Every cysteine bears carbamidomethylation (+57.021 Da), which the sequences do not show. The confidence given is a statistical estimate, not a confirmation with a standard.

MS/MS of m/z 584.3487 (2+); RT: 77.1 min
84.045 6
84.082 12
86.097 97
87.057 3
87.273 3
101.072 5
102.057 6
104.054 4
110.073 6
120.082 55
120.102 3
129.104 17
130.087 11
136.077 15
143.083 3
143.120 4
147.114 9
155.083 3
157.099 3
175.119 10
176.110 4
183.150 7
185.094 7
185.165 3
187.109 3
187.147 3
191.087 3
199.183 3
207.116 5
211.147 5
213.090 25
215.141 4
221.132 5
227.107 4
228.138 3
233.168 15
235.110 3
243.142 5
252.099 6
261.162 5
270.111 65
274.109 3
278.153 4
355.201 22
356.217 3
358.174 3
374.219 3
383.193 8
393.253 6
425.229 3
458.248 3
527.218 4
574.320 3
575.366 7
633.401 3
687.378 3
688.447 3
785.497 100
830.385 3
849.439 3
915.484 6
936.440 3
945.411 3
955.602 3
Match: DPGIPITVLSR [fairly confident, 95%]
Calculated monoisotopic mass: 1166.6659 Da
Error: +14.5 ppm
Matched intensity: 57%
Protein match: Tyrosine-protein kinase JAK1 (JAK1, P23458)
Species: Homo sapiens
Residues the ladder does not order: D1-P2, I6-S10
Labelled peaks: 86.097 (L/I immonium) | 155.083 (internal PG) | 175.119 (y1) | 183.150 (internal IP-CO) | 185.094 (a2) | 187.147 (internal IT-CO) | 211.147 (internal IP) | 213.090 (b2) | 215.141 (internal IT) | 252.099 (b3-H2O) | 270.111 (b3) | 355.201 (a4) | 383.193 (b4) | 393.253 (y7++) | 688.447 (y6) | 785.497 (y7) | 955.602 (y9)

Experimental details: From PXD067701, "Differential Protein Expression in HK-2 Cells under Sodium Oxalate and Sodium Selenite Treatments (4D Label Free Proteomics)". Organism(s): Homo sapiens. Sample conditions: strain: HK-2; material: cells. Protein cleavage by trypsin. Mass spectrometer Q Exactive, fragmentation HCD.